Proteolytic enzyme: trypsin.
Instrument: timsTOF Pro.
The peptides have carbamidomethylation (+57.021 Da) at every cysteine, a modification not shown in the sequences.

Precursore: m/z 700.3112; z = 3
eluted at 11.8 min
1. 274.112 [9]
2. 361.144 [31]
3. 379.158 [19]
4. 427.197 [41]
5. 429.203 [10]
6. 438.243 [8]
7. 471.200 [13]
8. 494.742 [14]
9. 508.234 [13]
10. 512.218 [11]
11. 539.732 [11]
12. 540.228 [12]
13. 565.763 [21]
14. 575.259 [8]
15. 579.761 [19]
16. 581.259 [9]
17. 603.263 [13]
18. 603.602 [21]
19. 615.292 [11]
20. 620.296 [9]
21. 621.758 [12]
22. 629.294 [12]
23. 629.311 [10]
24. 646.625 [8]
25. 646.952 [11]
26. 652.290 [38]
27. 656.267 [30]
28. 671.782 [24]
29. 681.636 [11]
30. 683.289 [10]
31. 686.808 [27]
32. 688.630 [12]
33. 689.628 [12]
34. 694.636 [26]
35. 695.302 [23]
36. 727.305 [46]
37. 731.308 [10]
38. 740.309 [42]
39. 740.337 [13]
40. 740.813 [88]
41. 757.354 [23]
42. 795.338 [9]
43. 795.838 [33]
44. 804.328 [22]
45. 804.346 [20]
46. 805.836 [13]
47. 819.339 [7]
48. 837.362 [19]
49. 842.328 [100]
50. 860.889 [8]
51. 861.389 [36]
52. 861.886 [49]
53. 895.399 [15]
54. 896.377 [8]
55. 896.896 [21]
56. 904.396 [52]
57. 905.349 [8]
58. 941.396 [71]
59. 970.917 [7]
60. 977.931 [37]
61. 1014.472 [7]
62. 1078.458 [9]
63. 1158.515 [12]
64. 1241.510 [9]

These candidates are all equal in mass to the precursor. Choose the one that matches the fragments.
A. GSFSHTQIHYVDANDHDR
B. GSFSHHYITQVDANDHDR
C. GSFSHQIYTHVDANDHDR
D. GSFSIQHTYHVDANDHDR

Best fit: D
Matched b and y ions by option: 15 for A, 14 for B, 18 for C and 21 for D.

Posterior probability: 99%
Fragment assignments:
b3-H2O	274.11
b4-H2O	361.14
b4	379.16
y3	427.20
y8++	471.20
y9++	539.73
y9++ 13C	540.23
b10++	579.76
b6-NH3	603.26
b6	620.30
b11++	629.29
y16+++	652.29
y5	656.27
y11++	671.78
b12++	686.81
parent-NH3+++	694.64
y6	727.31
y12-H2O++	731.31
y12++	740.31
b7-NH3	740.34
b7	757.35
y13-H2O++	795.34
y13-NH3++	795.84
y13++	804.35
y7	842.33
y14++	860.89
y15-H2O++	895.40
b16-H2O++	896.38
y15++	904.40
y8	941.40
y16++	977.93
y9	1078.46
b10	1158.52
y10	1241.51